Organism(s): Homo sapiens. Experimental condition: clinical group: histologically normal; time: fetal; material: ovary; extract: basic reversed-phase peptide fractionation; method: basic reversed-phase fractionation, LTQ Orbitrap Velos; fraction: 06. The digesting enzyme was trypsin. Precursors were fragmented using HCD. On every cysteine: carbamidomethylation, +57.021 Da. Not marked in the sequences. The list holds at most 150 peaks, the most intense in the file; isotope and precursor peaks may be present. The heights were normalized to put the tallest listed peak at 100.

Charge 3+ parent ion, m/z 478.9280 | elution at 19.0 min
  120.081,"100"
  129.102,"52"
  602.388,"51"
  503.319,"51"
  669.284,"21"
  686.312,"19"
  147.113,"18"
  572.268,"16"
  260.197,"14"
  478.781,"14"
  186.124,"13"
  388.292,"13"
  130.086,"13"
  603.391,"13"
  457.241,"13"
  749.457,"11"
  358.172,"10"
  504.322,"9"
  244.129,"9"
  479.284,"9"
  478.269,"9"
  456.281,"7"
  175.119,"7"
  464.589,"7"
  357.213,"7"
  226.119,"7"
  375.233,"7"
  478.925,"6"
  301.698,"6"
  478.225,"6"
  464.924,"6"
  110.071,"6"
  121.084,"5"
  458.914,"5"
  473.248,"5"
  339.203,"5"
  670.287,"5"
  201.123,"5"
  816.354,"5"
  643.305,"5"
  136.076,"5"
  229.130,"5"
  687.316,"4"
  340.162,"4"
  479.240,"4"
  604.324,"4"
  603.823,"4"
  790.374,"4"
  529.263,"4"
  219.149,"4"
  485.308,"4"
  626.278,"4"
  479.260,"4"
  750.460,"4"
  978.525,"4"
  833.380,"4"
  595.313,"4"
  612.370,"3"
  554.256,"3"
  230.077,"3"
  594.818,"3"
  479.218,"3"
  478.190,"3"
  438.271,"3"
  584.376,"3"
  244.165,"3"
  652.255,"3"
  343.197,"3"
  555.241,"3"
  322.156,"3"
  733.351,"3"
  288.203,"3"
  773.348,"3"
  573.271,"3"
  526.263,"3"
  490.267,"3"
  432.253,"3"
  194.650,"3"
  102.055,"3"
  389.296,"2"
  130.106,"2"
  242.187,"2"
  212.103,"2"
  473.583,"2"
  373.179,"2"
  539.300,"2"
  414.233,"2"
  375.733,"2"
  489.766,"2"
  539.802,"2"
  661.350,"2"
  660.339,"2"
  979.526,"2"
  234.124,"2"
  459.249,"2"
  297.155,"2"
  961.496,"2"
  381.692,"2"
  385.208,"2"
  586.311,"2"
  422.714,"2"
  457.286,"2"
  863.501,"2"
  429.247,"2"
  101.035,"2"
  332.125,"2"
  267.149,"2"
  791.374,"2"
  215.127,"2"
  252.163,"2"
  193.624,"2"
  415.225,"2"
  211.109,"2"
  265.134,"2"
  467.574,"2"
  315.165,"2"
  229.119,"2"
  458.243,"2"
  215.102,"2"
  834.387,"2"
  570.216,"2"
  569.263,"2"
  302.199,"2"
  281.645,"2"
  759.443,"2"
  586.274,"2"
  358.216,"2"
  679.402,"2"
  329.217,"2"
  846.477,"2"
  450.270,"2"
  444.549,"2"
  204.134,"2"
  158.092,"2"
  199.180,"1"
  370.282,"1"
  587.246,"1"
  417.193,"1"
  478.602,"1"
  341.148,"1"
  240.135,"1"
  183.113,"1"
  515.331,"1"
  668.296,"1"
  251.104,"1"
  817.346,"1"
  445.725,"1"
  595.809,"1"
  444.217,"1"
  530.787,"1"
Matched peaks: 101.04 b(1) | 102.06 E immonium | 120.08 F immonium | 121.08 F immonium 13C | 129.10 y(1)-H2O | 130.09 y(1)-NH3 | 130.11 y(1)-H2O 13C | 147.11 y(1) | 194.65 y(3)(2+) | 201.12 internal-EV-CO | 211.11 internal-EV-H2O | 212.10 b(2)-NH3 | 215.10 internal-VD | 229.12 internal-EV | 229.13 b(2) | 230.08 internal-DN | 242.19 y(2)-H2O | 244.13 internal-DK | 252.16 y(4)(2+) | 260.20 y(2) | 301.70 y(5)(2+) | 302.20 y(5)(2+) 13C | 339.20 internal-KEV-H2O | 340.16 b(3)-H2O | 341.15 b(3)-NH3 | 343.20 internal-VDK | 357.21 internal-KEV | 358.17 b(3) | 358.22 internal-KEV 13C | 370.28 y(3)-H2O | 375.23 y(6)(2+) | 375.73 y(6)(2+) 13C | 388.29 y(3) | 389.30 y(3) 13C | 417.19 b(7)(2+) | 429.25 a(4) | 432.25 y(7)(2+) | 456.28 internal-VDKL | 457.24 b(4) | 457.29 internal-VDKL 13C | 458.24 b(4) 13C | 473.25 precursor-NH3(3+) | 473.58 precursor-NH3(3+) 13C | 478.93 precursor(3+) | 479.26 precursor(3+) 13C | 485.31 y(4)-H2O | 489.77 y(8)(2+) | 490.27 internal-FVDK | 503.32 y(4) | 504.32 y(4) 13C | 530.79 y(9)-NH3(2+) | 539.30 y(9)(2+) | 539.80 y(9)(2+) 13C | 554.26 b(5)-H2O | 555.24 b(5)-NH3 | 572.27 b(5) | 573.27 b(5) 13C | 584.38 y(5)-H2O | 594.82 y(10)-H2O(2+) | 595.31 y(10)-NH3(2+) | 602.39 y(5) | 603.39 y(5) 13C | 603.82 y(10)(2+) | 604.32 y(10)(2+) 13C | 668.30 b(6)-H2O | 669.28 b(6)-NH3 | 670.29 b(6)-NH3 13C | 686.31 b(6) | 687.32 b(6) 13C | 749.46 y(6) | 750.46 y(6) 13C | 816.35 b(7)-NH3 | 833.38 b(7) | 834.39 b(7) 13C | 846.48 y(7)-NH3 | 863.50 y(7) | 961.50 y(8)-NH3 | 978.53 y(8) | 979.53 y(8) 13C
Proposed sequence: [Carbamyl]-GKEVDNFVDKLK (prob. 99%)
Modified residues: carbamylation on the N-terminus | Formula: C63H103N17O21 | Error: +7.5 ppm | Protein match: Coatomer subunit delta (ARCN1, P48444)